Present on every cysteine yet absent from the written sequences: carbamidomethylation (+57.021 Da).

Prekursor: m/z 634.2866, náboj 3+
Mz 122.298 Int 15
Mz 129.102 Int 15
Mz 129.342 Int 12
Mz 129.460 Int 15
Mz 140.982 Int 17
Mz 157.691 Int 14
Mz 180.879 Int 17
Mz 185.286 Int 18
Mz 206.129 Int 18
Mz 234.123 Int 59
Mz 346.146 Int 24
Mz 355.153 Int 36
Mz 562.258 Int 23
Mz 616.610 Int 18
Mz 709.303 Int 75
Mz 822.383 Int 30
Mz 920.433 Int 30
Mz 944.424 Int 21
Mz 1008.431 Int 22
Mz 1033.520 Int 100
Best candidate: RFEEM[Oxidation]LADM[Oxidation]NLNEEK (0.90)
PTMs: oxidation on M5 and oxidation on M9 | Intensity explained: 39% | Neutral mass: 1899.838 Da | Order not shown by the fragments: R1-E4, A7-D8, M9-K15
Peak annotations: 129.102 is y1-H2O+ | 346.146 is b5-H2O++ | 355.153 is b5++ | 562.258 is b4+ | 709.303 is b5+ | 822.383 is b6+ | 1008.431 is b8+

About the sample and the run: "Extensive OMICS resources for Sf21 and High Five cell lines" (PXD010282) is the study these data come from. The study's record names Spodoptera frugiperda and Trichoplusia ni. Recorded for this sample: strain: High Five; material: cells; extract: tryptic peptides, high pH reversed-phase prefractionated; method: MaxQuant Andromeda peak list, HCD FTMS. The sample was digested using trypsin. Processing: isotope clusters collapsed and converted to charge 1; other peaks left as measured.